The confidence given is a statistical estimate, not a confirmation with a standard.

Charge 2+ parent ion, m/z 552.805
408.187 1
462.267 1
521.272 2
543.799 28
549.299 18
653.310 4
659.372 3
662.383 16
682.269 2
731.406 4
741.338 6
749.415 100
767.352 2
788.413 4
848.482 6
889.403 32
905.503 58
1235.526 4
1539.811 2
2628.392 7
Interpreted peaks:
* 462.27 = y4
* 543.80 = parent-H2O²⁺
* 549.30 = y5
* 662.38 = y6
* 731.41 = y7-H2O
* 749.42 = y7
* 848.48 = y8
* 905.50 = y9
Possible peptides: {"QAGVSISTVSR": "99%"}
PTMs: none; Elemental formula: C45H81N15O17; Theoretical neutral mass: 1103.5935 Da; Matched intensity: 77%; Source protein: Transcriptional regulator, LacI family (ccpA, Q18AR8); Protein positions: 13-23; Observed mass: 1103.595 Da; Residues whose order the peaks leave open: Q1-A2, T8-R11

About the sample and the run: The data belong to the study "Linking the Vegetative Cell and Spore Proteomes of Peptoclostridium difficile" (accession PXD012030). Material from Clostridioides difficile 630 was analysed. The study compares the proteomes of Peptoclostridium difficile vegetative cells and spores. 15N-labelled vegetative cells are mixed with unlabelled spores for relative quantification of proteins shared or specific to each cell form. Sample conditions: strain: 630; method: 15N metabolic labelling; ZIC-HILIC fractionation; nanoLC FT-ICR MS/MS. Proteins were proteolysed with trypsin.